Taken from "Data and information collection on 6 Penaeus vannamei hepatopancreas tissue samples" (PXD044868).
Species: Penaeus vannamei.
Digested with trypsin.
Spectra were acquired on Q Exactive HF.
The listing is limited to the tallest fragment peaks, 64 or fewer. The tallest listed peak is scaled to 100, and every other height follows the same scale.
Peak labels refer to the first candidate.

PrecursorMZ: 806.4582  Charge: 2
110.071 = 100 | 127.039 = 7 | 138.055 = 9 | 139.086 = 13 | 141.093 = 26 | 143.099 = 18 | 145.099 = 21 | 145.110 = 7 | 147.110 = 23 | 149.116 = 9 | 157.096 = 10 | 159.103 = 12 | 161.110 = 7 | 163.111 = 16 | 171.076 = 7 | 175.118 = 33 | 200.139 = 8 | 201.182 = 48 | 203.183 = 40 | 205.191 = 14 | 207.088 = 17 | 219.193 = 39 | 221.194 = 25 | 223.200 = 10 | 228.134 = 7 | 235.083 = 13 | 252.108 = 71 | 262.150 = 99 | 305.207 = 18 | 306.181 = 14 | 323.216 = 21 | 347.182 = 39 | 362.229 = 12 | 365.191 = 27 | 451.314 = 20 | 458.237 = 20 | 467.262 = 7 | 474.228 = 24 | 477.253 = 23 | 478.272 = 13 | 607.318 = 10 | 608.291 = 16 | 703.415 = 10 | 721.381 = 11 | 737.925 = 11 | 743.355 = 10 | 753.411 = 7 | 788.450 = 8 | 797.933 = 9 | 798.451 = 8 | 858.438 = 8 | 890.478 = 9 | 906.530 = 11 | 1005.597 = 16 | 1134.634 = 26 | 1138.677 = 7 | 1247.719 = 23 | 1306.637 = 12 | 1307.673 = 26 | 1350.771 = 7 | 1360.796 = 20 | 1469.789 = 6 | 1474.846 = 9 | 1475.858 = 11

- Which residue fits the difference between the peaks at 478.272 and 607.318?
  The residue mass of glutamate (E) is 129.043, which matches the gap of 129.046.

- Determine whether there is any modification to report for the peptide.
  Yes, it carries an iTRAQ 8-plex tag on K7.

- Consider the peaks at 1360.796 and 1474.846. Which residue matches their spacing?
  A gap of 114.050 fits asparagine (N), residue mass 114.043.

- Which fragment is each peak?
  y1 (175.118); y2 (262.150); y4 (474.228); y5 (906.530); y6 (1005.597); y7 (1134.634); y8 (1247.719); y9 (1360.796); y10 (1474.846); y10(2+) (737.925); b2 (252.108); b3 (365.191); b4 (478.272); b5 (607.318); b7 (1138.677); b9 (1350.771); b2-NH3 (235.083); b3-H2O (347.182); precursor-NH3(2+) (797.933); NL-CO internal (200.139); NL internal (228.134); immonium H (110.071); y10 isotope (1475.858)

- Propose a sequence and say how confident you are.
  * HNLIEVK(itraq8)PDSR (confidence 0.99)

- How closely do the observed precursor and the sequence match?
  Referenced to the computed m/z of 806.4596, the error is -1.8 ppm.

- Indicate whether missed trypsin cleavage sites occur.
  None were missed.